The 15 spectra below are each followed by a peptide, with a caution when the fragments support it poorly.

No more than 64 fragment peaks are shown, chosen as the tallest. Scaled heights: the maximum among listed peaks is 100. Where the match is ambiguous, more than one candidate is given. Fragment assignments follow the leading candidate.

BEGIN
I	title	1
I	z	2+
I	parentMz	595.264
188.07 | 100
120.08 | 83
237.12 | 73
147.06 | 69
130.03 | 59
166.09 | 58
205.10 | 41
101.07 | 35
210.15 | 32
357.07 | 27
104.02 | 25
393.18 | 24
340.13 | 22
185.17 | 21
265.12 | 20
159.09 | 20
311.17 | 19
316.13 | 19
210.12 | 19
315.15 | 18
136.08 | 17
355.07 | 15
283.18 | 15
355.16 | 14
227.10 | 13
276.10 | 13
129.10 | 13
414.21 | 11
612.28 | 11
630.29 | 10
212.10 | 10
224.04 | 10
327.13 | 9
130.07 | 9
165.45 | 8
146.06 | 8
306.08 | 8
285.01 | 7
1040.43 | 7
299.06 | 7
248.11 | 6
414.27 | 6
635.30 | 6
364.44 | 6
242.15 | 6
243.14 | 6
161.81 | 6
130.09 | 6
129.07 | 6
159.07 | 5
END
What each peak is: 101.07 -> immonium Q, 120.08 -> immonium F, 136.08 -> immonium Y, 166.09 -> y1, 237.12 -> a2, 265.12 -> b2, 340.13 -> y2, 393.18 -> b3, 635.30 -> b5
ID: TYQLENTC[+71.0371]F
Match probability: 70%
Could also be: none

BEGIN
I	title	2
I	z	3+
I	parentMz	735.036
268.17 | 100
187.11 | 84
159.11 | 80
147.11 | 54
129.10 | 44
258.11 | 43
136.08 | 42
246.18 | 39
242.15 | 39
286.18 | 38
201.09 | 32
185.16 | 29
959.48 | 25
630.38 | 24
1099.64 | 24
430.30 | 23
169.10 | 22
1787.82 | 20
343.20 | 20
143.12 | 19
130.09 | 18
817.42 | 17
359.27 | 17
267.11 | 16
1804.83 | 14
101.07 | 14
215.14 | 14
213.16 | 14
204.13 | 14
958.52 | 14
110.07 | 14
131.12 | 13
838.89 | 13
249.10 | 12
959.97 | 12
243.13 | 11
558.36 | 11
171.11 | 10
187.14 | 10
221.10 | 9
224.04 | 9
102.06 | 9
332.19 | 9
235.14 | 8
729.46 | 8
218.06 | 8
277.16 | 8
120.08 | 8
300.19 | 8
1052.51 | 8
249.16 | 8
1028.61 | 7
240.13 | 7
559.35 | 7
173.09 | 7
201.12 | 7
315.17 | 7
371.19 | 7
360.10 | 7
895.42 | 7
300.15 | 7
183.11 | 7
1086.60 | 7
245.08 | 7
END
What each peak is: 101.07 -> immonium Q, 102.06 -> immonium E, 129.10 -> y1-H2O, 130.09 -> y1-NH3, 143.12 -> int. VA-CO, 147.11 -> y1, 159.11 -> a2, 169.10 -> b2-H2O, 171.11 -> int. VA, 173.09 -> int. AE-CO, 185.16 -> int. VL-CO, 187.11 -> b2, 201.09 -> int. AE, 213.16 -> int. VL, 218.06 -> int. NC, 242.15 -> int. LQ, 245.08 -> int. ED, 246.18 -> y2, 268.17 -> b3-H2O, 286.18 -> b3, 300.15 -> int. VAE, 300.19 -> int. SVL, 359.27 -> y3, 371.19 -> int. VAEA, 430.30 -> y4, 559.35 -> y5, 630.38 -> y6, 729.46 -> y7, 838.89 -> y15++, 958.52 -> y9, 959.48 -> y17++, 1052.51 -> y19++, 1086.60 -> y10, 1787.82 -> y16-NH3, 1804.83 -> y16
ID: VSVLQNCEEDKNDVAEALVK
Match probability: 90%
Could also be: none

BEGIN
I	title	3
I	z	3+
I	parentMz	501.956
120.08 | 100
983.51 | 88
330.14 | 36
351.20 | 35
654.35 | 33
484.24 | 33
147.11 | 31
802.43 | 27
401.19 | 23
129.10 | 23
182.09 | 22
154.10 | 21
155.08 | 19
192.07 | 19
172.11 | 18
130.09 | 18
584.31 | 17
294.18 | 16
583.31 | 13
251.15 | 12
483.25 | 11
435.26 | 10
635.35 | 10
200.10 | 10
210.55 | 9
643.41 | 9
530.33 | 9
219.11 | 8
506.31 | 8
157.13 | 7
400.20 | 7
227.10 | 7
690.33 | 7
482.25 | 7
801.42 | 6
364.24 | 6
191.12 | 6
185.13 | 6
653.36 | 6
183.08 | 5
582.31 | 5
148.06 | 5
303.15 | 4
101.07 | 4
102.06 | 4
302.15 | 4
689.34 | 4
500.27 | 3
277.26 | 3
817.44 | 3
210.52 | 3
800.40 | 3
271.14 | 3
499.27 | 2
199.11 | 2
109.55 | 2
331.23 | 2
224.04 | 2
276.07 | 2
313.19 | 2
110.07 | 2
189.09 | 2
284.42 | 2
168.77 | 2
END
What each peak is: 101.07 -> immonium Q, 102.06 -> immonium E, 110.07 -> immonium H, 129.10 -> y1-H2O, 130.09 -> y1-NH3, 147.11 -> y1, 251.15 -> b2, 331.23 -> y3, 364.24 -> b3, 435.26 -> b4, 506.31 -> b5, 530.33 -> y5, 635.35 -> b6, 643.41 -> y6
ID: LHLAAEPELAQALK
Match probability: 90%
Could also be: none

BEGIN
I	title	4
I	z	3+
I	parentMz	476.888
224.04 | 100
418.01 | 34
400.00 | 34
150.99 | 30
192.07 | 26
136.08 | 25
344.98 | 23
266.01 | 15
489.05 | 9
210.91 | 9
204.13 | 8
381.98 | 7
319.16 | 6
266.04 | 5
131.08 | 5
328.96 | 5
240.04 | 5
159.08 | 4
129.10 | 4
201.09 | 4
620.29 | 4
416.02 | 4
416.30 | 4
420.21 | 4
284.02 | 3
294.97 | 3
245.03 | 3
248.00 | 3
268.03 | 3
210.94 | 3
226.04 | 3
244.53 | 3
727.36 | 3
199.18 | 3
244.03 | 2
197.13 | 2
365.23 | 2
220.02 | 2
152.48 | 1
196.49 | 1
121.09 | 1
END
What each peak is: 129.10 -> y1-H2O, 131.08 -> a2, 136.08 -> immonium Y, 159.08 -> b2, 204.13 -> y2, 319.16 -> y3, 420.21 -> y4, 620.29 -> y6
ID: SATSIDAYAETN[Deamidated]GK
Match probability: 80%
Could also be: none

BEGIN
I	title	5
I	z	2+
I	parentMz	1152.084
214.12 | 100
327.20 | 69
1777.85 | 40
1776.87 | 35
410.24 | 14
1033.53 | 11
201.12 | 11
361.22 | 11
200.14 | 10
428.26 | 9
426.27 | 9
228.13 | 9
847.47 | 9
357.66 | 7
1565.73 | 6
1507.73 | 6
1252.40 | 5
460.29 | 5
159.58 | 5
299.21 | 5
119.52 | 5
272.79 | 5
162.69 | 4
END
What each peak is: 200.14 -> int. NI-CO, 201.12 -> int. VT, 214.12 -> b2, 228.13 -> int. NI, 299.21 -> a3, 327.20 -> b3, 361.22 -> y3, 426.27 -> b4, 460.29 -> y4, 847.47 -> y7, 1033.53 -> y9, 1507.73 -> y13, 1776.87 -> y16
ID: VNIVTPDGPVYDADIE[Methyl]MVSVR
Match probability: 35%
Could also be: none

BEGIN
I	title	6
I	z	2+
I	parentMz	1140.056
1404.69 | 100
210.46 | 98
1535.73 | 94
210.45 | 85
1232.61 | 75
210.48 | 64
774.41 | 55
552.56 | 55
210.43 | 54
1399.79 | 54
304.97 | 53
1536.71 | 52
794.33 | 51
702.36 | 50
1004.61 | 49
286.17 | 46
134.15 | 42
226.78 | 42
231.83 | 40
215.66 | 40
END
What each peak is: 286.17 -> int. ITA, 774.41 -> y7, 1232.61 -> y11, 1404.69 -> y13, 1535.73 -> y14
ID: ETDITALMTAVTEEAE[Methyl]ASLNR
Match probability: 35%
Could also be: none

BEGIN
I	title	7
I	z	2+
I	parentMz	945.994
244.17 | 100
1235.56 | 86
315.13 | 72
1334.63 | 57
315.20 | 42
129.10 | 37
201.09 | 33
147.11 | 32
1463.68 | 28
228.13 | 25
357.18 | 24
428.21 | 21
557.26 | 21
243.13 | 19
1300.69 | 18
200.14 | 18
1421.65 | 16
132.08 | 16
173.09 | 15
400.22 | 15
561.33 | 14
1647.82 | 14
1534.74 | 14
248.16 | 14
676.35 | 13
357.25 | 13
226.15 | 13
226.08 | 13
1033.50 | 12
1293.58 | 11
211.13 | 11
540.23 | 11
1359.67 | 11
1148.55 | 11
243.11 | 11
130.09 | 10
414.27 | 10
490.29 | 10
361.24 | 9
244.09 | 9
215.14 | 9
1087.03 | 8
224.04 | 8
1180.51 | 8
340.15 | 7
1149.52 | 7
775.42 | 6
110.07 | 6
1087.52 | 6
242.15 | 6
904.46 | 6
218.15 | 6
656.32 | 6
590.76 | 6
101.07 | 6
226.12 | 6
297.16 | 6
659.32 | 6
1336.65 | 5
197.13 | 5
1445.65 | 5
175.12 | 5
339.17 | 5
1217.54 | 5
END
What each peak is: 101.07 -> immonium Q, 110.07 -> immonium H, 129.10 -> y1-H2O, 130.09 -> y1-NH3, 147.11 -> y1, 215.14 -> a2, 226.15 -> y2-H2O, 243.13 -> b2, 244.17 -> y2, 315.13 -> int. N[Deamidated]AQ, 357.18 -> int. QDI, 357.25 -> y3, 428.21 -> int. AQDI, 590.76 -> b10++, 1180.51 -> b10, 1421.65 -> b12, 1534.74 -> b13, 1647.82 -> b14
ID: ELLEEHN[Deamidated]AQDIQIIPK
Match probability: 50%
Could also be: ELLEEHNAQ[Deamidated]DIQIIPK (confidence 30%)

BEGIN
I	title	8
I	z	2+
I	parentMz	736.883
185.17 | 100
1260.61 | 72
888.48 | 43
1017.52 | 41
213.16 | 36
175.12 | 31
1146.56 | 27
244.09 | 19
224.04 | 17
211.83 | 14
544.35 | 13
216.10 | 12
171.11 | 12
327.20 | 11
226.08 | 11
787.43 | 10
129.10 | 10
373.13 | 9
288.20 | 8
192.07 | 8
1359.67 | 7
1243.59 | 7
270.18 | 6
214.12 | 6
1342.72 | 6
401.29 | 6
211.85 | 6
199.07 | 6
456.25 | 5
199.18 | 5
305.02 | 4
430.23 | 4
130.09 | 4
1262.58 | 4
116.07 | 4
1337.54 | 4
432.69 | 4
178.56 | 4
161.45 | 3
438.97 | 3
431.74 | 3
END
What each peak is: 175.12 -> y1, 185.17 -> a2, 213.16 -> b2, 214.12 -> int. VN, 216.10 -> int. TN, 226.08 -> int. NE-H2O, 244.09 -> int. NE, 288.20 -> y2, 327.20 -> b3, 373.13 -> int. NEE, 401.29 -> y3, 456.25 -> b4, 544.35 -> y4, 787.43 -> y6, 888.48 -> y7, 1017.52 -> y8, 1146.56 -> y9, 1243.59 -> y10-NH3, 1260.61 -> y10, 1359.67 -> y11
ID: IVNEETNEE[Methyl]LIR
Match probability: 90%
Could also be: none

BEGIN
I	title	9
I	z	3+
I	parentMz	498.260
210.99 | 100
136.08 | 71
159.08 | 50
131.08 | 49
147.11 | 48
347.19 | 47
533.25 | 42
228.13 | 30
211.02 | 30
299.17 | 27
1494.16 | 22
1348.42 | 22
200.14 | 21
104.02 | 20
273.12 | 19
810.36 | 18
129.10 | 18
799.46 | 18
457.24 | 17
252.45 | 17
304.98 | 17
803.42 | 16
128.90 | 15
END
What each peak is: 129.10 -> y1-H2O, 131.08 -> a2, 136.08 -> immonium Y, 147.11 -> y1, 159.08 -> b2, 200.14 -> int. NI-CO, 228.13 -> int. NI, 273.12 -> b3, 299.17 -> int. ANI, 347.19 -> y3, 457.24 -> b5, 533.25 -> y5, 810.36 -> y7
ID: SANIALINYADGE[Methyl]K
Match probability: 85%
Could also be: none

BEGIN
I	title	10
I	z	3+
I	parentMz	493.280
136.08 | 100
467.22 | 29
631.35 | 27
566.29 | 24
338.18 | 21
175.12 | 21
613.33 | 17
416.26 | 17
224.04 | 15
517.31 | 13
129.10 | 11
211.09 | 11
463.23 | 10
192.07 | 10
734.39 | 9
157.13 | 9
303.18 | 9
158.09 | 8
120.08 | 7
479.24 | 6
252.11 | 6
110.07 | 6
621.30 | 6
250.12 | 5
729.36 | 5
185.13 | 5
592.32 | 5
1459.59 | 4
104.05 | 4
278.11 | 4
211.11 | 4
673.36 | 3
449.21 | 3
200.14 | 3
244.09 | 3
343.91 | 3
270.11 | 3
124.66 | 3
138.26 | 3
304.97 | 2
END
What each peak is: 110.07 -> immonium H, 200.14 -> a2, 303.18 -> y2, 416.26 -> y3, 479.24 -> b4, 517.31 -> y4, 592.32 -> b5, 613.33 -> y5-H2O, 631.35 -> y5, 734.39 -> b7
ID: INHNIAALNTLNR[Methyl]
Match probability: 30%
Could also be: none

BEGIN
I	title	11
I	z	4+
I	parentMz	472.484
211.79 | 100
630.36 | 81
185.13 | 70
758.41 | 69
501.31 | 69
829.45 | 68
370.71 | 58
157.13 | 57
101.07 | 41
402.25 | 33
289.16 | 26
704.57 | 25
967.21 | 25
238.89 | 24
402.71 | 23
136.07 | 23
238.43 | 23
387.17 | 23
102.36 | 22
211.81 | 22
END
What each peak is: nothing assigned
ID: no reliable match

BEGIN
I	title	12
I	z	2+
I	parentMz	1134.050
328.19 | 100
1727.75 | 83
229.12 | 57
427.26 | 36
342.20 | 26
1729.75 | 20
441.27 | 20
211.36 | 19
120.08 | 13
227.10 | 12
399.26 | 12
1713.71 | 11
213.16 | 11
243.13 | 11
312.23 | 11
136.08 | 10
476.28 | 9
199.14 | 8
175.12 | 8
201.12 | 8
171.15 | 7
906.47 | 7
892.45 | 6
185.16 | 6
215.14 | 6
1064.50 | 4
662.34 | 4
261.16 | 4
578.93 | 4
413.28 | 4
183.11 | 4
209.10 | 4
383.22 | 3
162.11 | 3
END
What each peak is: nothing assigned
ID: not identified

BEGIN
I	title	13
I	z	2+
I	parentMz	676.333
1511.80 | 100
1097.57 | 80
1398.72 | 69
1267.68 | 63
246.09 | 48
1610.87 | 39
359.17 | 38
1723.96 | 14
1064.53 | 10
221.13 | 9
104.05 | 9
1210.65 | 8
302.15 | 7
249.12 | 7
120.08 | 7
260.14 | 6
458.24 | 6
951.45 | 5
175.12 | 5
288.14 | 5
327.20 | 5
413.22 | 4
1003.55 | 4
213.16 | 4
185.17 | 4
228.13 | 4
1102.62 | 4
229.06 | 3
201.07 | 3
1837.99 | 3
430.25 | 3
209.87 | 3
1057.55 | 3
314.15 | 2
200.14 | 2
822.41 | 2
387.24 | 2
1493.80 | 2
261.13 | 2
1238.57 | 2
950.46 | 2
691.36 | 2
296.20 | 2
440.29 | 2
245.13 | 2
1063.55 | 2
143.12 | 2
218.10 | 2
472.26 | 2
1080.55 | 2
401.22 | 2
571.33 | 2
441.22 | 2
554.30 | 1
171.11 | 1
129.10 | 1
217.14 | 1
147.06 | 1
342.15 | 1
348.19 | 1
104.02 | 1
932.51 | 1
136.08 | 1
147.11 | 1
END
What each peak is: nothing assigned
ID: no reliable match

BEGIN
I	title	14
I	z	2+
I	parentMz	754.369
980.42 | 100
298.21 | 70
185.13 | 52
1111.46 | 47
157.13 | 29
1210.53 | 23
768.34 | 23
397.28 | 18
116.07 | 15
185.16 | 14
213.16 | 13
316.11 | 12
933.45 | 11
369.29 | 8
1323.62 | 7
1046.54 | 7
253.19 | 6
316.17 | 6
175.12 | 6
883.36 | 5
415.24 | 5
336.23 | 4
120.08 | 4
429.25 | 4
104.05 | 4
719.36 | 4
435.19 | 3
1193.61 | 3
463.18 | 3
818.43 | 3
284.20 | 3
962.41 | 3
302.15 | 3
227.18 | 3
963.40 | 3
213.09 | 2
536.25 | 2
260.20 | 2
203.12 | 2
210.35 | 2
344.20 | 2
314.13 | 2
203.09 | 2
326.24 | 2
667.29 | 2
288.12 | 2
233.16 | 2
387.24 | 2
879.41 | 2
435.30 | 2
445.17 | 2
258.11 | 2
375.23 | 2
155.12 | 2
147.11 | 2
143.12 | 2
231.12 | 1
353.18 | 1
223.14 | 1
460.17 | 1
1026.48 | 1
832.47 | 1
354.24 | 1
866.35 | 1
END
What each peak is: 104.05 -> immonium M, 157.13 -> a2, 175.12 -> y1, 185.13 -> b2, 185.16 -> int. LV-CO, 203.12 -> int. VM-CO, 213.09 -> int. PD, 213.16 -> int. LV, 227.18 -> int. IL, 231.12 -> int. VM, 298.21 -> b3, 314.13 -> int. PDT, 326.24 -> int. ILV, 344.20 -> int. LVM, 369.29 -> a4, 397.28 -> b4, 536.25 -> y4, 667.29 -> y5, 768.34 -> y6, 866.35 -> y7-NH3, 883.36 -> y7, 962.41 -> y8-H2O, 963.40 -> y8-NH3, 980.42 -> y8, 1111.46 -> y9, 1210.53 -> y10, 1323.62 -> y11
ID: AILVMPDTMSME[Methyl]R
Match probability: 85%
Could also be: none

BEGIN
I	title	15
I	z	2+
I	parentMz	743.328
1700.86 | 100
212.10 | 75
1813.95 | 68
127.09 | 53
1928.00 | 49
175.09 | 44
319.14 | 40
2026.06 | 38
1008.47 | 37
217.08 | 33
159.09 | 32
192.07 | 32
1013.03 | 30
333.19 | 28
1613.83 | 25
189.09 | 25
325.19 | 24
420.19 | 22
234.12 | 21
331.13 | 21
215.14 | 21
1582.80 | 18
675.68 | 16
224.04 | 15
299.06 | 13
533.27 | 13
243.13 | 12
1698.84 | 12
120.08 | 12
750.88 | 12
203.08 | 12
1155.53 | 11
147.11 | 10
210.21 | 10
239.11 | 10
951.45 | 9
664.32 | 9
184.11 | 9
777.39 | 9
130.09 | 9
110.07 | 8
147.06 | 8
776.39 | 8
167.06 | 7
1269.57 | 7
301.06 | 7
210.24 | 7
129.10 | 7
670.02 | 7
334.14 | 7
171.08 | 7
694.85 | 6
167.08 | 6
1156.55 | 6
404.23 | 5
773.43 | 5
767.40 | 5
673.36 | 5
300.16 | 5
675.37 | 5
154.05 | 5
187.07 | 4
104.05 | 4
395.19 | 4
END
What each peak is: 104.05 -> immonium M, 110.07 -> immonium H, 120.08 -> immonium F, 189.09 -> a2, 217.08 -> b2, 319.14 -> y2, 331.13 -> b3, 420.19 -> y3, 533.27 -> y4, 664.32 -> y5, 777.39 -> y6, 951.45 -> y7, 1008.47 -> y8, 1155.53 -> y9, 1269.57 -> y10
ID: SENFGC[+71.0371]LMITHY
Match probability: 90%
Could also be: none

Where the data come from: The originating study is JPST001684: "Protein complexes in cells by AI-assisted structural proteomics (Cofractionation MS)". Species: Bacillus subtilis subsp. subtilis str. 168. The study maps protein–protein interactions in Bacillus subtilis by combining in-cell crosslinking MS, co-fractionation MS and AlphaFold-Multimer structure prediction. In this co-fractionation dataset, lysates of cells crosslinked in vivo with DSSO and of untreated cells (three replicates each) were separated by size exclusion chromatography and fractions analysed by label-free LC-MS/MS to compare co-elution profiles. Digestion protease: trypsin. These spectra were measured on Q Exactive.